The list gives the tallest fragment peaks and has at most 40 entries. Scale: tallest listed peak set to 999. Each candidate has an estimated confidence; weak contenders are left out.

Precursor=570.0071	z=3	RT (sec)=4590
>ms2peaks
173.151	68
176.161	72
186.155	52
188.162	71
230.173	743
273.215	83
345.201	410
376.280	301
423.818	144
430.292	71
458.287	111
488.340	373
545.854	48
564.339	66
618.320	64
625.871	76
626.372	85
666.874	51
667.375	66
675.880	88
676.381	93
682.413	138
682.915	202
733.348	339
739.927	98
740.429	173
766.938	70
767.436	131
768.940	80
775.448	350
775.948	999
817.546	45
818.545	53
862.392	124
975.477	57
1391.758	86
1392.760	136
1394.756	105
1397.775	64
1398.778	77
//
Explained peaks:
376.280 y1
423.818 y3^2
488.340 y4^2
545.854 y5^2
625.871 y6^2
682.413 y7^2
345.201 b1
458.287 b2
618.320 b3
733.348 b4
862.392 b5
975.477 b6
666.874 b7^2
430.292 a2
564.339 p-NH3^3
230.173 cleaved tag
626.372 y6^2 13C
667.375 b7^2 13C
682.915 y7^2 13C
Best hit: [TMT6plex]-DLC[Carbamidomethyl]DELK[TMT6plex]K[TMT6plex]
Estimated confidence: 0.99
PTMs: a TMT 6/10/11-plex tag on the N-terminus, carbamidomethylation on C3, a TMT 6/10/11-plex tag on K7 and a TMT 6/10/11-plex tag on K8; Theoretical neutral mass: 1706.9845 Da; Cleavages seen: 7 of 7; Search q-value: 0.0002; Protein: Septum site-determining protein MinD (Dhaf_4346, B8FUT1); Location: 104-111; Protein's organism: Desulfitobacterium hafniense; Neutral mass: 1706.999 Da; Residues the ladder does not order: none

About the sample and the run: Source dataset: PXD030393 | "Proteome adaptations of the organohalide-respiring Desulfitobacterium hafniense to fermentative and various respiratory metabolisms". Sample source (organism): Desulfitobacterium hafniense DCB-2. Recorded for this sample: strain: DCB-2; material: cells; extract: OFF-Gel peptide fraction; fraction: 02. Digestion protease: trypsin. MS2 spectra: HCD, acquired on Orbitrap Fusion Lumos.